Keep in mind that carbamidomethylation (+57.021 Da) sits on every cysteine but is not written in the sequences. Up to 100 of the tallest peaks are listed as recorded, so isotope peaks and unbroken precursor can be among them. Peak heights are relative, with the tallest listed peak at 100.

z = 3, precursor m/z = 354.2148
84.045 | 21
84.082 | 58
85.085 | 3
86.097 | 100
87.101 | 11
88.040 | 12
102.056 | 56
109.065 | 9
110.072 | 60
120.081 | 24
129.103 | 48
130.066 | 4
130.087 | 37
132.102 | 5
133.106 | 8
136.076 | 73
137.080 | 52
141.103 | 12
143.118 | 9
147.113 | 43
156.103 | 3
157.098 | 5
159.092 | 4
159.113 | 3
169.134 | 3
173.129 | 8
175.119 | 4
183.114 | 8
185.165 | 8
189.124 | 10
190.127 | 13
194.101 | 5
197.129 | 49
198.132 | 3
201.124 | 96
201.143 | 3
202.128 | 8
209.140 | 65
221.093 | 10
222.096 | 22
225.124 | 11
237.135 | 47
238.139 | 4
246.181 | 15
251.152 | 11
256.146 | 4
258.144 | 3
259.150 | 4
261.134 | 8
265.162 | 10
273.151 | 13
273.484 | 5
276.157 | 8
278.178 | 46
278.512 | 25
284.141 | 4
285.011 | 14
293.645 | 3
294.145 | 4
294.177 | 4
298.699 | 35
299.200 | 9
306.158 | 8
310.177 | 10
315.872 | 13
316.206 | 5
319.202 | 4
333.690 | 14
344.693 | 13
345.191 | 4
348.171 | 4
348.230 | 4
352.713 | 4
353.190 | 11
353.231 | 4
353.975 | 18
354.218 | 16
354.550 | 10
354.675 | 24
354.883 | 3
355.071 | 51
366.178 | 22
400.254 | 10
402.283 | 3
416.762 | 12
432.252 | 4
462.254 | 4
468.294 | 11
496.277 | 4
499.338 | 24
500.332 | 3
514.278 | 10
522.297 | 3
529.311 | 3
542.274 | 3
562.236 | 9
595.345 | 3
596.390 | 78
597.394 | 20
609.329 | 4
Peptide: DIHVPPRVK, probability 99%
Mods: none | Elemental formula: C48H81N15O12 | Calculated mass: 1059.6189 Da | Precursor mass error: +3.4 ppm | Intensity explained: 48% | Protein match: Stomatin-like protein 2, mitochondrial (Stoml2, Q99JB2) | Residues: 179-187 | Protein's organism: Mus musculus | Measured neutral mass: 1059.623 Da
Ion assignments:
| m/z | ion |
|---|---|
| 84.082 | immonium K-NH3 |
| 85.085 | immonium K-NH3 iso1 |
| 86.097 | immonium L/I |
| 87.101 | immonium L/I iso1 |
| 88.040 | a1 |
| 110.072 | immonium H |
| 129.103 | y1-H2O |
| 130.087 | y1-NH3 |
| 147.113 | y1 |
| 201.124 | a2 |
| 202.128 | a2 iso1 |
| 246.181 | y2 |
| 278.178 | y7^3 |
| 278.512 | y7^3 iso1 |
| 298.699 | y5^2 |
| 299.200 | y5^2 iso1 |
| 315.872 | y8^3 |
| 316.206 | y8^3 iso1 |
| 348.171 | b3-H2O |
| 348.230 | y6^2 |
| 353.231 | int PRV |
| 354.218 | precursor^3 |
| 354.550 | precursor^3 iso1 |
| 354.883 | precursor^3 iso2 |
| 366.178 | b3 |
| 402.283 | y3 |
| 416.762 | y7^2 |
| 499.338 | y4 |
| 596.390 | y5 |
| 597.394 | y5 iso1 |

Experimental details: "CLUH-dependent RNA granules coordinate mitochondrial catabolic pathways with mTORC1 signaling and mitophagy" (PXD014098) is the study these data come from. The sample was prepared from Mus musculus. Sample conditions: material: primary hepatocytes; genotype: liver-specific Cluh knockout. Cleavage enzyme: trypsin. Tandem mass spectra were obtained on Q Exactive by means of HCD fragmentation.